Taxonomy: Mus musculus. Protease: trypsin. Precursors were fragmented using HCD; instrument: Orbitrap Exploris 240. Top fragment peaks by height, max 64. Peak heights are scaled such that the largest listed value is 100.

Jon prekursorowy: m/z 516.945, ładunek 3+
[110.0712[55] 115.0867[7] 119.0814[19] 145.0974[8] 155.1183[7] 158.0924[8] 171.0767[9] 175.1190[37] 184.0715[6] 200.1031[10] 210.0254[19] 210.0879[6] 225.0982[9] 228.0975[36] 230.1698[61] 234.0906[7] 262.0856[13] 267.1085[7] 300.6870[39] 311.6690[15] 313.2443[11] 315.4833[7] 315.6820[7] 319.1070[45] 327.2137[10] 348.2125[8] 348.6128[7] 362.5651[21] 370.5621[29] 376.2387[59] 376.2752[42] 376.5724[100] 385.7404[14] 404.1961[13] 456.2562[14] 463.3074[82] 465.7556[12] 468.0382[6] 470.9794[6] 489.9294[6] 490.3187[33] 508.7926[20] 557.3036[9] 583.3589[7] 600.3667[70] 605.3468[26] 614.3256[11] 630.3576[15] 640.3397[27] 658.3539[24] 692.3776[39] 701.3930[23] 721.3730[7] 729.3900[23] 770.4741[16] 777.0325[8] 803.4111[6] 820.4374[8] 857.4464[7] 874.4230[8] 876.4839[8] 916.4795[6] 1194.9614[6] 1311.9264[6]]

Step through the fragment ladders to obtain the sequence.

Precursor m/z 516.945 at 3+ works out to 1547.813 Da neutral mass.

The y ladder begins at 19.018 (water plus a proton) and is read from the C-terminus:
y1 376.2752: +357.2574 = K(+229.16)
y2 490.3187: +114.0435 = N
y3 605.3468: +115.0281 = D
y4 692.3776: +87.0308 = S
y5 820.4374: +128.0598 = Q
From the final y ion to the full peptide (MH+): 728.38 = an unresolved gap

Stepping through the b ions from the N-terminus, beginning from a proton (1.007):
b? 327.2137: +326.2064 = an unresolved gap
b? 456.2562: +129.0425 = E
b? 557.3036: +101.0474 = T
b? 658.3539: +101.0503 = T
b? 729.3900: +71.0361 = A
b? 857.4464: +128.0564 = Q

These steps get as far as [326.2064 Da]ETTAQSDNK(+229.16), leaving the gaps open.

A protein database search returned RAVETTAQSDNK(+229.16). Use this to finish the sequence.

RAV weighs 326.207, for the gap of 326.2064.
The whole peptide comes to 1547.811 Da, against 1547.813 measured.

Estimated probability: 99%
Peak identities: y1 at 376.2752, y2 at 490.3187, y3 at 605.3468, y4 at 692.3776, y5 at 820.4374, b3 at 327.2137, b4 at 456.2562, b5 at 557.3036, b6 at 658.3539, b7 at 729.3900, b8 at 857.4464, y5-NH3 at 803.4111, b6-H2O at 640.3397, a6 at 630.3576, a7 at 701.3930, cleaved tag at 230.1698